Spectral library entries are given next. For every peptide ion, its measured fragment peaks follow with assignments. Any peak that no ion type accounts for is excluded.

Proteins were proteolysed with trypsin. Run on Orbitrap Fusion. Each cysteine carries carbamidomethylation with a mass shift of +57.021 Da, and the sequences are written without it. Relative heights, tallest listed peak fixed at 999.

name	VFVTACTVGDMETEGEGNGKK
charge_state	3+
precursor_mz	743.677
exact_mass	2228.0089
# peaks
120.0807 | 537 (imm. F)
129.1019 | 91 (y1-H2O)
133.0428 | 76 (imm. C(cam))
173.0920 | 220 (int(TA))
173.1284 | 101 (int(VT-CO))
183.1124 | 66 (int(VT-H2O))
201.1232 | 105 (int(VT))
219.1490 | 999 (a2)
244.0744 | 64 (int(CT-H2O))
247.1438 | 805 (b2)
262.0856 | 86 (int(CT))
315.1125 | 77 (int(TAC-H2O))
316.1135 | 177 (int(EGE))
332.2287 | 68 (y3)
333.1224 | 97 (int(TAC))
503.2932 | 181 (y5)
676.2936 | 84 (y13++)
689.3582 | 265 (y7)
776.3495 | 71 (y15++)
818.3975 | 136 (y8)
856.3657 | 156 (y16++)
891.8849 | 87 (y17++)
919.4485 | 238 (y9)
942.4089 | 147 (y18++)
991.9390 | 89 (y19++)
1048.4908 | 132 (y10)
1179.5276 | 116 (y11)
1294.5581 | 76 (y12)
1351.5768 | 426 (y13)
1450.6453 | 77 (y14)
1451.6428 | 78 (y14 isotope)
END
Confidence in the match: firm

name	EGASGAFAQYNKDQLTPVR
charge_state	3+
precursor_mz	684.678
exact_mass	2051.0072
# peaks
120.0809 | 432 (imm. F)
145.0604 | 104 (int(SG))
159.0763 | 287 (a2)
169.0608 | 387 (b2-H2O)
175.1186 | 313 (y1)
187.0714 | 624 (b2)
191.1175 | 164 (int(AF-CO))
198.0871 | 151 (int(GAS-H2O))
200.1030 | 260 (int(AQ))
216.0975 | 271 (int(GAS))
219.1125 | 252 (int(AF))
240.0977 | 228 (b3-H2O)
258.1078 | 162 (b3)
276.1346 | 141 (int(GAF))
327.1294 | 135 (b4-H2O)
347.1707 | 301 (int(FAQ))
354.2146 | 113 (y3-NH3)
363.1661 | 161 (int(AQY))
371.2398 | 999 (y3)
384.1510 | 574 (b5-H2O)
406.2082 | 116 (int(YNK))
455.1876 | 532 (b6-H2O)
472.2880 | 734 (y4)
478.7803 | 115 (y8++)
535.8018 | 200 (y9++)
585.3704 | 472 (y5)
602.2570 | 208 (b7-H2O)
617.3331 | 390 (y10++)
672.3559 | 275 (y11-H2O++)
672.8505 | 506 (y11-NH3++)
681.3629 | 324 (y11++)
696.4033 | 240 (y6-NH3)
708.3688 | 251 (y12-NH3++)
713.4302 | 687 (y6)
716.8806 | 741 (y12++)
781.9017 | 149 (y13-NH3++)
790.4150 | 695 (y13++)
825.9313 | 337 (y14++)
828.4586 | 964 (y7)
854.4454 | 621 (y15++)
889.4489 | 108 (y16-NH3++)
897.9613 | 370 (y16++)
898.4600 | 498 (y16++ isotope)
956.5524 | 340 (y8)
1070.5957 | 748 (y9)
1216.6350 | 139 (y10-NH3)
1233.6616 | 687 (y10)
1361.7260 | 164 (y11)
END
Confidence in the match: firm

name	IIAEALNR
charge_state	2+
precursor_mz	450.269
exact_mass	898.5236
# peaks
157.1335 | 22 (int(IA-CO))
158.0924 | 13 (y1-NH3)
173.0922 | 20 (int(AE-CO))
175.1190 | 81 (y1)
185.1285 | 27 (int(IA))
199.1805 | 484 (a2)
201.0870 | 44 (int(AE))
227.1754 | 119 (b2)
272.1236 | 51 (int(AEA))
272.1356 | 53 (y2-NH3)
289.1617 | 21 (y2)
298.2126 | 15 (b3)
385.2155 | 23 (y3-NH3)
402.2458 | 38 (y3)
456.2562 | 22 (y4-NH3)
473.2831 | 218 (y4)
584.3159 | 20 (y5-H2O)
602.3259 | 151 (y5)
655.3522 | 14 (y6-H2O)
656.3364 | 44 (y6-NH3)
673.3630 | 999 (y6)
786.4476 | 164 (y7)
END
Confidence in the match: firm

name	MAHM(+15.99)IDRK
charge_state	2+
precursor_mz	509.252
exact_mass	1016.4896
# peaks
129.1021 | 44 (y1-H2O)
175.0897 | 193 (a2)
203.0849 | 97 (b2)
303.2135 | 219 (y2)
322.1331 | 114 (b3-H2O)
340.1438 | 350 (b3)
376.2139 | 999 (y6-CH4SO++)
408.2130 | 600 (y6++)
411.7328 | 166 (y7-CH4SO++)
418.2419 | 95 (y3)
443.7321 | 219 (y7++)
477.2524 | 710 (precursor-CH4SO++)
487.1795 | 64 (b4)
513.2145 | 51 (int(HM(+15.99)ID))
531.3243 | 328 (y4)
614.3621 | 701 (y5-CH4SO)
678.3605 | 338 (y5)
751.4210 | 202 (y6-CH4SO)
815.4185 | 123 (y6)
886.4583 | 54 (y7)
END
Confidence in the match: firm

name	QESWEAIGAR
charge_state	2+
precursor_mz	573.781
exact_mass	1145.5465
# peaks
159.0913 | 377 (imm. W)
175.1185 | 459 (y1)
230.1132 | 174 (a2)
240.0977 | 225 (b2-H2O)
303.1770 | 516 (y3)
327.1290 | 256 (b3-H2O)
416.2632 | 263 (y4)
487.2975 | 836 (y5)
564.7757 | 830 (precursor-H2O++)
616.3431 | 911 (y6)
802.4190 | 401 (y7)
889.4536 | 999 (y8)
END
Confidence in the match: firm